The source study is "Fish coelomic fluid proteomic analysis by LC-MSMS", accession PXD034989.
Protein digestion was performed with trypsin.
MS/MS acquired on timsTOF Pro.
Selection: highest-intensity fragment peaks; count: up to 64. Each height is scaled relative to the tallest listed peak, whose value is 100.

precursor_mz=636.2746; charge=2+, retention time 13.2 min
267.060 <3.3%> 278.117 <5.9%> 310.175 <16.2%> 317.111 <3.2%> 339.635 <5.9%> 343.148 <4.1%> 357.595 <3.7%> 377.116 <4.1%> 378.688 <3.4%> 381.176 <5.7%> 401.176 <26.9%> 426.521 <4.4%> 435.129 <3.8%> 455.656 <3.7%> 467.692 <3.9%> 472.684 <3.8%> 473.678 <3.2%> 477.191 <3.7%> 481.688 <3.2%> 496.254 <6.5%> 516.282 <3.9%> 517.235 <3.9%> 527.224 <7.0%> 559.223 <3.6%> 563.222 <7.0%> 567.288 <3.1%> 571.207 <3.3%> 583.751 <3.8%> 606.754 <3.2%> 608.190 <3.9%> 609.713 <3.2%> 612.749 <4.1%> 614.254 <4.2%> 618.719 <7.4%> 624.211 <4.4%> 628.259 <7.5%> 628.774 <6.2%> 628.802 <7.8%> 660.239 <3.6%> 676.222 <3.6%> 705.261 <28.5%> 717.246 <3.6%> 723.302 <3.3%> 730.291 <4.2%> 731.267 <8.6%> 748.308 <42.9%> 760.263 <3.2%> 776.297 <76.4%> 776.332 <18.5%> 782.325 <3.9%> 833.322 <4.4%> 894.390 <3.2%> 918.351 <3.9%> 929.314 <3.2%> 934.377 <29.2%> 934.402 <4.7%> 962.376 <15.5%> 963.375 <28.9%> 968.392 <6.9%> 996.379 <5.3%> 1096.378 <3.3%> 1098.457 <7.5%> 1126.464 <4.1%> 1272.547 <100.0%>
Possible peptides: {"REDGSC(cam)AWYK": "very high"}
PTMs: carbamidomethylation on C6
Molecular formula: C54H78N16O18S
Theoretical neutral mass: 1270.5401 Da
Explained intensity: 37%
Cleavages seen: 5 of 9
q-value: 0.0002
Ions assigned: 776.297 (b7), 934.377 (a8), 705.261 (b6), 401.176 (b3), 310.175 (y2), 962.376 (b8), 527.224 (b5-H2O), 563.222 (b9++), 968.392 (y8-H2O), 496.254 (y3), 472.684 (b8-H2O++), 481.688 (b8++), 567.288 (y4)